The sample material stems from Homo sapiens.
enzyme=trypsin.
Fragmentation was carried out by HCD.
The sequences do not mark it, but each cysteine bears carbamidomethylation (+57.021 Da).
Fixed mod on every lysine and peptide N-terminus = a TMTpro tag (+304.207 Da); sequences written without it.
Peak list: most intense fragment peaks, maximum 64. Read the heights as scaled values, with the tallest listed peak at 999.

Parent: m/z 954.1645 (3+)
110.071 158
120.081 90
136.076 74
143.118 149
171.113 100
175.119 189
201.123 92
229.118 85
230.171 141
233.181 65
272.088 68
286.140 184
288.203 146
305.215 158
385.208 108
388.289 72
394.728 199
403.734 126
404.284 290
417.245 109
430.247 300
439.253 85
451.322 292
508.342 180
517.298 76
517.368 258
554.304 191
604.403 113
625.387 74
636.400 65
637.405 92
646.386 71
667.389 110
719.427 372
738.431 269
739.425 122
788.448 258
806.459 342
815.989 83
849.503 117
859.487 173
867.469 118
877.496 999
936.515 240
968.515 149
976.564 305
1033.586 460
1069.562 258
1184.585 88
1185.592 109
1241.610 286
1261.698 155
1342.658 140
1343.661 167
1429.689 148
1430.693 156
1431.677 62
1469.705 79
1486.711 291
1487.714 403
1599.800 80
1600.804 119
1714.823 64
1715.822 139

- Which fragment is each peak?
  175.119 [y1 +R]; 288.203 [y2 +L]; 417.245 [y3 +E]; 554.304 [y4 +H]; 667.389 [y5 +L]; 738.431 [y6 +A]; 867.469 [y7 +E]; 968.515 [y8 +T]; 1069.562 [y9 +T]; 1184.585 [y10 +D]; 1241.610 [y11 +G]; 1342.658 [y12 +T]; 1429.689 [y13 +S]; 1486.711 [y14 +G]; 1599.800 [y15 +L]; 1714.823 [y16 +D]; 404.284 [b1 +V]; 517.368 [b2 +L]; 604.403 [b3 +S]; 719.427 [b4 +D]; 806.459 [b5 +S]; 877.496 [b6 +A]; 976.564 [b7 +V]; 1033.586 [b8 +G]; 1261.698 [b10 +ID]; 788.448 [b5-18]; 859.487 [b6-18]; 849.503 [a6]; 143.118 [internal AV-28]; 171.113 [internal AV]; 201.123 [internal LS]; 229.118 [internal ID]; 286.140 [internal GID]; 385.208 [internal VGID]; 110.071 [immonium H]; 305.215 [intact tag]; 1185.592 [y10 M+1]; 1343.661 [y12 M+1]; 1430.693 [y13 M+1]; 1487.714 [y14 M+1]; 1600.804 [y15 M+1]

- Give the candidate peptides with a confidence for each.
    VLSDSAVGIDLGSTGDTTEALHELR | high

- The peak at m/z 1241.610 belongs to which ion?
  Ion: y11. m/z: 1241.610. Corresponds to the last 11 residues (GDTTEALHELR), charge 1+.

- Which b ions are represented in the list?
  b1, b2, b3, b4, b5, b6, b7, b8 and b10.